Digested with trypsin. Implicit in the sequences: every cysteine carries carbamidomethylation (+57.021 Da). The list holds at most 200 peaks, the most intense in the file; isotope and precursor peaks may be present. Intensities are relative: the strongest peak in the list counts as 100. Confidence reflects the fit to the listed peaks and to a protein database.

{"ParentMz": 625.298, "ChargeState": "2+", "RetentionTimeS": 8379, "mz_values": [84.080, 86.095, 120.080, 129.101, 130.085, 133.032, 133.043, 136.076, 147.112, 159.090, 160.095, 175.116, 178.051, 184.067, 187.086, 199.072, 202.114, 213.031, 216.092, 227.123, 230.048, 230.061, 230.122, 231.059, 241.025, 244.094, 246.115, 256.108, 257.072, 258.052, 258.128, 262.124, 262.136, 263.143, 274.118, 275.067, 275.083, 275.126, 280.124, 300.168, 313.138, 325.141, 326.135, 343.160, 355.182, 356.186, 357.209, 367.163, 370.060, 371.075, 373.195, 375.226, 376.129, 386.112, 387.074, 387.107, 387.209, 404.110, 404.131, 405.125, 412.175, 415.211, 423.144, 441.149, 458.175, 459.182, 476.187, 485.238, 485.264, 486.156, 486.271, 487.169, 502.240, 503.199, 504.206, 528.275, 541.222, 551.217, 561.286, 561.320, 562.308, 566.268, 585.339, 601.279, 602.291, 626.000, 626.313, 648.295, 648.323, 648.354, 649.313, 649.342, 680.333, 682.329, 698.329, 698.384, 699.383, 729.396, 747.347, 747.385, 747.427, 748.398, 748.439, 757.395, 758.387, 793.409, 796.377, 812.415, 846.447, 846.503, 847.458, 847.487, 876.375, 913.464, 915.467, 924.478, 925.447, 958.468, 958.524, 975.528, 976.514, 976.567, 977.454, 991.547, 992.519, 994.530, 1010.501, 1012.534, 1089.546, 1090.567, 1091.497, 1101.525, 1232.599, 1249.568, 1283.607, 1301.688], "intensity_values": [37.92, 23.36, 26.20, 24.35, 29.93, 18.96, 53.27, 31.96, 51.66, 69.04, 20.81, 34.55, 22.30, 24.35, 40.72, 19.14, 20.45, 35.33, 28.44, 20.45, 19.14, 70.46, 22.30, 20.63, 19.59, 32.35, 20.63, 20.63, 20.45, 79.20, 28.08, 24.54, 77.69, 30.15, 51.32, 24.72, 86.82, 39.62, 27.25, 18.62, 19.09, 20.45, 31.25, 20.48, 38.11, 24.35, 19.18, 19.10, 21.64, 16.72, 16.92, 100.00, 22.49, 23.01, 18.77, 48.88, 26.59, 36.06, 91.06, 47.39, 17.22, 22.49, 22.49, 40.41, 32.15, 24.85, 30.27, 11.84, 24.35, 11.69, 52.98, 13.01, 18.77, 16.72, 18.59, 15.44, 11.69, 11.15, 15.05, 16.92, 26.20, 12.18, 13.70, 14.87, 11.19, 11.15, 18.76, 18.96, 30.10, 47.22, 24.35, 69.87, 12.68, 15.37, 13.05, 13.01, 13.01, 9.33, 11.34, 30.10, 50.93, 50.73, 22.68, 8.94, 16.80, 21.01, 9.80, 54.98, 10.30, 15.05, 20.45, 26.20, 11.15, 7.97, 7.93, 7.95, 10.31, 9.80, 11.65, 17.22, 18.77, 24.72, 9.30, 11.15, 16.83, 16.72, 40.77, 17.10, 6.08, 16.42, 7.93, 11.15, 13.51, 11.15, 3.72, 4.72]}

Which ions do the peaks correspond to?
imm. K-NH3 = 84.08; imm. L/I = 86.10; y1-H2O = 129.10; y1-NH3 = 130.09; a1 = 133.04; y1 = 147.11; imm. W = 159.09; imm. W 13C = 160.10; b2-H2O = 257.07; b2-NH3 = 258.05; y2 = 262.14; y2 13C = 263.14; b2 = 275.08; int. NEV = 343.16; int. VSW-H2O = 355.18; y3-H2O = 357.21; int. VSW = 373.20; y3 = 375.23; a3 = 376.13; b3-H2O = 386.11; b3-NH3 = 387.11; int. SWL = 387.21; b3 = 404.13; y7-NH3^2 = 415.21; b4-NH3 = 486.16; int. VSWL = 486.27; int. SWLD = 502.24; b4 = 503.20; y4 = 561.32; y5 = 648.32; y6-H2O = 729.40; y6 = 747.39; y7 = 846.50; y8-NH3 = 958.47; y8 = 975.53; y9 = 1089.55

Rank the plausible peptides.
CNEVVSWLDK (very high)

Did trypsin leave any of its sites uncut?
Missed cleavages: none.